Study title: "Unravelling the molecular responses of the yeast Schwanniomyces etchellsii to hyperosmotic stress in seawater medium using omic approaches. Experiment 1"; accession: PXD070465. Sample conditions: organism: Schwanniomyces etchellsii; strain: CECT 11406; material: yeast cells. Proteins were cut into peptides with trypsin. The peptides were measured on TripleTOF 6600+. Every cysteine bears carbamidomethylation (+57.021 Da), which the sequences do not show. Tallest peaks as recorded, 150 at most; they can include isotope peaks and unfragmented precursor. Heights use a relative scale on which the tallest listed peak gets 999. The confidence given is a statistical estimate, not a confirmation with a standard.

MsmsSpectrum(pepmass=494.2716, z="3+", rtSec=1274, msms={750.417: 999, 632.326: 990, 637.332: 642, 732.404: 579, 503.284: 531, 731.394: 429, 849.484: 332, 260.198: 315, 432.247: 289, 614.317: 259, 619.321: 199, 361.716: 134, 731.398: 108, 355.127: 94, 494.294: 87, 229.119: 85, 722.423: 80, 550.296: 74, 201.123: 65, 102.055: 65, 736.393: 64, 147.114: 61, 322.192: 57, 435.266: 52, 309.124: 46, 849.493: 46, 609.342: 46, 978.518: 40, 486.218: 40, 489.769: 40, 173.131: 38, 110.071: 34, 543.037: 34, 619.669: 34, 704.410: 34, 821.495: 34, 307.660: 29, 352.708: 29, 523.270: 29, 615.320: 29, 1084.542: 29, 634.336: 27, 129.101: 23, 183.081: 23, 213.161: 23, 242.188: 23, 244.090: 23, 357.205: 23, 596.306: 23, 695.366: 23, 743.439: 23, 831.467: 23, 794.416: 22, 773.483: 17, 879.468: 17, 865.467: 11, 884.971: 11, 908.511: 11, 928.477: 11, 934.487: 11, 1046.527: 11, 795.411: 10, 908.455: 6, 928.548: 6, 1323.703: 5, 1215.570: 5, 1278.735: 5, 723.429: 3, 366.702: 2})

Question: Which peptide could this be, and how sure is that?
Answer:
#1 IAHLDSLVEAGDLK 0.99

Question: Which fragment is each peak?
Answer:
102.055  imm(E)
110.071  imm(H)
129.101  y1-H2O
147.114  y1
201.123  int(SL)
213.161  int(LV)
229.119  int(LD)
242.188  y2-H2O
260.198  y2
307.660  y6-H2O²⁺
322.192  b3
366.702  b7-H2O²⁺
432.247  y4
489.769  b9²⁺
503.284  y5
550.296  b5
614.317  y6-H2O
615.320  y6-H2O M+1
619.321  b6-H2O
632.326  y6
637.332  b6
722.423  a7
723.429  a7 M+1
731.394  y7
732.404  b7-H2O
750.417  b7
821.495  a8
831.467  b8-H2O
849.484  b8

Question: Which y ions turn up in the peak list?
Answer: y1, y2, y4, y5, y6 and y7.